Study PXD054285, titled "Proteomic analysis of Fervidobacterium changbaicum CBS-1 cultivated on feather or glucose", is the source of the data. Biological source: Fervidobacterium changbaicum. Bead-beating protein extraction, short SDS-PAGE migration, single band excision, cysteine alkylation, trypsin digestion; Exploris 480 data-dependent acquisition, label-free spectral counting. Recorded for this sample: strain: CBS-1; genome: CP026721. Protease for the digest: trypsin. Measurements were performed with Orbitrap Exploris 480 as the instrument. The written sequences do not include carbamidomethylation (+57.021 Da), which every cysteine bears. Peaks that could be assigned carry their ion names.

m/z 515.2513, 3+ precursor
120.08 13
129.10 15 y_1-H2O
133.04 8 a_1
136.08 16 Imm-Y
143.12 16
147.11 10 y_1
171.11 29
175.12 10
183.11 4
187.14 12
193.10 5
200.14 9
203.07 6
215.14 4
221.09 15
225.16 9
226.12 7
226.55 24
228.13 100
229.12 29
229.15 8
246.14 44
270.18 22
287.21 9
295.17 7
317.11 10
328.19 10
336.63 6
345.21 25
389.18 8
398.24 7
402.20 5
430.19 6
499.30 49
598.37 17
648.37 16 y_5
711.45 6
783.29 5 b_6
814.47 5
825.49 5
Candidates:
#1 CPEHMQIPQYIK (prob. 90%)
PTMs: only the fixed ones; Elemental formula: C68H106N18O19S2; Share of listed intensity explained: 12%; Cleavages seen: 3 of 11; Source protein: 4Fe-4S dicluster domain-containing protein (CBS1_07675, A0ABX5QT49); Residues: 206-217; Organism: Fervidobacterium changbaicum; Residues the ladder does not order: C1-Q6, P8-I11
Probable second peptide in the scan: SDNLVPNIR, 2+, precursor 514.28. Ions: 175.12 y_1, 203.07 b_2, 317.11 b_3, 430.19 b_4, 499.30 y_4, 598.37 y_5, 711.45 y_6, 825.49 y_7